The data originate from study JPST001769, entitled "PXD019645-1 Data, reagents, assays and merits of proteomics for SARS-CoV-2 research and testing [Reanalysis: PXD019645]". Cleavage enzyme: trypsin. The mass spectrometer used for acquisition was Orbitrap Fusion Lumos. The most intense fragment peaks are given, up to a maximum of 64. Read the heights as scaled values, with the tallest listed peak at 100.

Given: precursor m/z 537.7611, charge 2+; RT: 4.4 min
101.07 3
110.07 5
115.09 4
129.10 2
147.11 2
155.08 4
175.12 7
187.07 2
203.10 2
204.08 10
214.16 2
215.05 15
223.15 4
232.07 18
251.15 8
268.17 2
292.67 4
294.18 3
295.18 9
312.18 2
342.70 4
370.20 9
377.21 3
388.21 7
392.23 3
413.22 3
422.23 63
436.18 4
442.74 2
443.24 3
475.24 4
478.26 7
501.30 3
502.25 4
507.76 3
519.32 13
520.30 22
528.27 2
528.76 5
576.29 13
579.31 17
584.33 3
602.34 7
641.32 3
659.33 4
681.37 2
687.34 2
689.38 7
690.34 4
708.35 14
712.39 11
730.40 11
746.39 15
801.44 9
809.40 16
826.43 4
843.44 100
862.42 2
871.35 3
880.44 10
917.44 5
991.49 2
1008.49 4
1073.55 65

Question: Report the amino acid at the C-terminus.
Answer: R = arginine.

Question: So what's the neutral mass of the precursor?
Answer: Result 1073.508 Da; calc: (m/z − 1.00728) × 2.

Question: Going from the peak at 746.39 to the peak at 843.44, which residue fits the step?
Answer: The gap is 97.05, which matches proline (P), residue mass 97.05.

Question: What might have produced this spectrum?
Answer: AC[+57.0215]PGLTYHR
ID confidence: 0.99

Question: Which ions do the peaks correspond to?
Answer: 843.44 [y(7)], 422.23 [y(7)^2+], 232.07 [b(2)], 746.39 [y(6)], 576.29 [y(4)], 204.08 [a(2)], 175.12 [y(1)], 689.38 [y(5)], 110.07 [immonium H], 155.08 [int. PG], 475.24 [y(3)], 502.25 [y(8)^2+], 826.43 [y(7)-NH3], 413.22 [y(7)-H2O^2+], 268.17 [int. PGL], 312.18 [y(2)]

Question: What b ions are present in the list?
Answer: b2.

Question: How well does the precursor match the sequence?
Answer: m/z (calc) = 537.7611; error = 0.0 ppm.

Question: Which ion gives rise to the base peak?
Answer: m/z 843.44 = y(7); the last 7 residues (PGLTYHR), charge 1+.